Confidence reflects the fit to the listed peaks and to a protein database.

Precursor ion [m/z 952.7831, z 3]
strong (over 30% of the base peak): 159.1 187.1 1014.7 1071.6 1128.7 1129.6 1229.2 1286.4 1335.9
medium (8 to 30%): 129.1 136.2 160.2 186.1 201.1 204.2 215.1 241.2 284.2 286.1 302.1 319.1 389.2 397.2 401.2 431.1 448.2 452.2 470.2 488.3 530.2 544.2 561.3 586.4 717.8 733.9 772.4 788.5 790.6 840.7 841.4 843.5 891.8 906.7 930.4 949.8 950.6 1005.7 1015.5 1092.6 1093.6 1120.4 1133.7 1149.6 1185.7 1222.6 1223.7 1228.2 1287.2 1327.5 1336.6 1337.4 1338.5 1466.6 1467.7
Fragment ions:
204.2: y(2)
319.1: y(3)
448.2: y(4)
561.3: y(5)
843.5: y(8)
930.4: y(9)
1093.6: y(10)
1222.6: y(11)
1466.6: y(13)
733.9: y(13) 2+
840.7: y(15) 2+
906.7: y(16) 2+
949.8: y(17) 2+
1014.7: y(18) 2+
1128.7: y(20) 2+
1286.4: y(23) 2+
1335.9: y(24) 2+
187.1: b(2)
286.1: b(3)
401.2: b(4)
488.3: b(5)
129.1: y(1)-H2O
186.1: y(2)-H2O
302.1: y(3)-NH3
431.1: y(4)-NH3
544.2: y(5)-NH3
470.2: b(5)-H2O
159.1: a(2)
790.6: y(14) 2+ or y(21) 3+
1467.7: y(13) M+1
Best candidate: SVVDSLDIESMTIEDEYSGPKLEDGK
Conf.: 0.99
Alternative assignments: none
Modified residues: none
Molecular formula: C121H194N28O49S
Precursor error: +0.2 ppm
Protein's organism: Homo sapiens
Neutral mass: 2855.327 Da

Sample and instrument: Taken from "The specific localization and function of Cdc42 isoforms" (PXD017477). Species: Homo sapiens. The protein sample was treated with trypsin for digestion. Instrument: Orbitrap Fusion, HCD. Fragment tolerance: 0.5 m/z.